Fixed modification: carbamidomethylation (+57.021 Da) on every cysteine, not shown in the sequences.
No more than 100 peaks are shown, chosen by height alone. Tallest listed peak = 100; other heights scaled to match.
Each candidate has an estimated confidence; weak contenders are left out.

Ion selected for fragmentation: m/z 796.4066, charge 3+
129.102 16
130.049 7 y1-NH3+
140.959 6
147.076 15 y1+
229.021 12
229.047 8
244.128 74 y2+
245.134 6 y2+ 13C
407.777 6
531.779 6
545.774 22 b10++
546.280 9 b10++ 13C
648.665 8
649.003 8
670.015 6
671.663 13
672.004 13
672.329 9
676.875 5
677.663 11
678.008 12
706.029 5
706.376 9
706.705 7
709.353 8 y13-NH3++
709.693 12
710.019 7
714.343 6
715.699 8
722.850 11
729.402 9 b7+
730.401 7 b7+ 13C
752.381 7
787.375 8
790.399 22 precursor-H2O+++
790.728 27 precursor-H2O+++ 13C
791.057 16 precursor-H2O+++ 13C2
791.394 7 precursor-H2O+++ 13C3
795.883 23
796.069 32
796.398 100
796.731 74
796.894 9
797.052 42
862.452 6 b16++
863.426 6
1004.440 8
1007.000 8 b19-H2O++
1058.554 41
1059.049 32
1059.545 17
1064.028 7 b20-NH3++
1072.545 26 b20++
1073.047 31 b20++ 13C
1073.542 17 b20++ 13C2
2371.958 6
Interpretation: KRGSGKDSHHPARTAHYGSLPQ (low)

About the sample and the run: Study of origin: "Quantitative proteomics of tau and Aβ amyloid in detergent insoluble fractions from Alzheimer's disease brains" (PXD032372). The sample comes from Homo sapiens. Sample conditions: material: frontal cortex; clinical group: Alzheimer's disease. The sample was digested using Lys-N. Recorded with HCD fragmentation (instrument: Orbitrap Eclipse).